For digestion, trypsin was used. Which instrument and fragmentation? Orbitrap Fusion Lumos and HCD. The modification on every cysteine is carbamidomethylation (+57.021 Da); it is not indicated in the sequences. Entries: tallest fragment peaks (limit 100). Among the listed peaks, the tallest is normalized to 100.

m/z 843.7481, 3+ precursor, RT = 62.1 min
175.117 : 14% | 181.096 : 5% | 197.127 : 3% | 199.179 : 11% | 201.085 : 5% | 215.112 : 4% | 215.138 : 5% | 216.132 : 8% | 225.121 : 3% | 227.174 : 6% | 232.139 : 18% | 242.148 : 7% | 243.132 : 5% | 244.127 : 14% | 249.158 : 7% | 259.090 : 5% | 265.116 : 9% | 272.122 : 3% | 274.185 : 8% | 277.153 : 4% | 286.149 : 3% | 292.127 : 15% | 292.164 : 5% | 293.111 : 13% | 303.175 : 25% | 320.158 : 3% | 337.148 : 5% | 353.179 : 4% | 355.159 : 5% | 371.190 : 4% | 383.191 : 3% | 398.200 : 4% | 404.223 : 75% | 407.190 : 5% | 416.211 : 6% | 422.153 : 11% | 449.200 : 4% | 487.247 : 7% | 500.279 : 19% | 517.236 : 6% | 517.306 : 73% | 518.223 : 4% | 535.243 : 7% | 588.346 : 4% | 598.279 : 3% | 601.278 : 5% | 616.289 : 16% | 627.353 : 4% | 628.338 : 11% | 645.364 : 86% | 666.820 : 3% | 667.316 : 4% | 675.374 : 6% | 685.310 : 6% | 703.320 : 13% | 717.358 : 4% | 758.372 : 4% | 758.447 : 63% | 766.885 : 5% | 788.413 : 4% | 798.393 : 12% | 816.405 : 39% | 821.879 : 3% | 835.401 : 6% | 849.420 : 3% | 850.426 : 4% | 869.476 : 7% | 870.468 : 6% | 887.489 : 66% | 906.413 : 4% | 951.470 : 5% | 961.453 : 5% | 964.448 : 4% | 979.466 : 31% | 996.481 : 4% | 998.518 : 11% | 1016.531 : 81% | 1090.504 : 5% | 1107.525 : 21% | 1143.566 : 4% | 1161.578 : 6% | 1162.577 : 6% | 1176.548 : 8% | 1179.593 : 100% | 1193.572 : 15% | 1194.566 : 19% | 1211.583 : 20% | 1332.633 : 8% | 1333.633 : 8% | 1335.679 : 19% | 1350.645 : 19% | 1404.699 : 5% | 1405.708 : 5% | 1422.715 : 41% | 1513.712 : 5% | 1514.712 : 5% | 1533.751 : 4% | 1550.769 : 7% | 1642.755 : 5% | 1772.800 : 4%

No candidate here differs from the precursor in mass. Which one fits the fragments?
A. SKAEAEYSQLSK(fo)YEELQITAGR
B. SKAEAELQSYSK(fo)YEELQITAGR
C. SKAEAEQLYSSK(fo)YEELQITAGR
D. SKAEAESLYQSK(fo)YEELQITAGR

Answer: D
Counting the matched b and y ions gives 23 for A, 23 for B, 23 for C and 27 for D.

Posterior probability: 90%
What each peak is:
1179.593 y10
645.364 y6
1016.531 y9
404.223 y4
517.306 y5
887.489 y8
758.447 y7
1422.715 y12
816.405 b8
979.466 b9
303.175 y3
1107.525 b10
1335.679 y11
1194.566 b11
1350.645 b12
500.279 y5-NH3
232.139 y2
616.289 b6
292.127 internal-YQ
244.127 b5^2
175.117 y1
293.111 internal-YE
703.320 b7
798.393 b8-H2O
998.518 y9-H2O
422.153 internal-YEE
628.338 y6-NH3
265.116 internal-YE-CO
1333.633 b12-H2O 13C
1332.633 b12-H2O
216.132 b2
1176.548 b11-H2O
242.148 internal-LQ
869.476 y8-H2O
1550.769 y13
487.247 b5
249.158 internal-LY-CO
1162.577 y10-NH3
685.310 b7-H2O
416.211 b4
870.468 y8-NH3
1161.578 y10-H2O
1514.712 b13 13C
1090.504 b10-NH3
961.453 b9-H2O
1513.712 b13
951.470 a9
243.132 internal-EL
201.085 internal-AE
766.885 y13-H2O^2
292.164 internal-K(fo)Y-CO
1405.708 y12-H2O 13C
215.138 internal-IT
1404.699 y12-H2O
407.190 internal-SK(fo)Y
1642.755 b14
259.090 internal-EE
667.316 b12-NH3^2
353.179 internal-ELQ-H2O
371.190 internal-ELQ
277.153 internal-LY
788.413 a8
627.353 y6-H2O
215.112 y2-NH3
1533.751 y13-NH3
449.200 internal-K(fo)YE
398.200 b4-H2O
197.127 internal-IT-H2O
286.149 y3-NH3
320.158 internal-K(fo)Y
666.820 b12-H2O^2
821.879 b14^2
598.279 b6-H2O
225.121 internal-EL-H2O
272.122 internal-AEA